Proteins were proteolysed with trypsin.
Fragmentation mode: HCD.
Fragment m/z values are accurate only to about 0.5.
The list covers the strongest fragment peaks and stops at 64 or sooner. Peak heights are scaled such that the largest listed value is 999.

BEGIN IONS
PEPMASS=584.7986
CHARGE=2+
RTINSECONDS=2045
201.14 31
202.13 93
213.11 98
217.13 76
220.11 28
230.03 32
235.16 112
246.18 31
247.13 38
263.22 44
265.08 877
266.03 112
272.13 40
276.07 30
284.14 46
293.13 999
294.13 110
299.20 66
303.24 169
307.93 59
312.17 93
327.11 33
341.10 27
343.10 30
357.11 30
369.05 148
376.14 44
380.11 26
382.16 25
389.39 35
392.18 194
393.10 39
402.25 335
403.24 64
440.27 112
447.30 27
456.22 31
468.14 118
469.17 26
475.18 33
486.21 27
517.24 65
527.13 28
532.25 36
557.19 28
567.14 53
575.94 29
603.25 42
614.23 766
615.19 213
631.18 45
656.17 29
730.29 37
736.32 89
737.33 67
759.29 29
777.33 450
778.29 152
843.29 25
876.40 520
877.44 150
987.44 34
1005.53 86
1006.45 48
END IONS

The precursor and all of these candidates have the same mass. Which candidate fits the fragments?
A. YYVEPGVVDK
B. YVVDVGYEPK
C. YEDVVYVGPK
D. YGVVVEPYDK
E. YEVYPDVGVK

E: YEVYPDVGVK. Ion types: b and y; matched: 5 for A, 3 for B, 3 for C, 3 for D and 12 for E.

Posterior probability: 0.99
Identified fragments: 246.18 y2 | 265.08 a2 | 293.13 b2 | 303.24 y3 | 392.18 b3 | 393.10 b3+i | 402.25 y4 | 403.24 y4+i | 517.24 y5 | 614.23 y6 | 615.19 y6+i | 777.33 y7 | 778.29 y7+i | 876.40 y8 | 877.44 y8+i | 987.44 y9-H2O | 1005.53 y9 | 1006.45 y9+i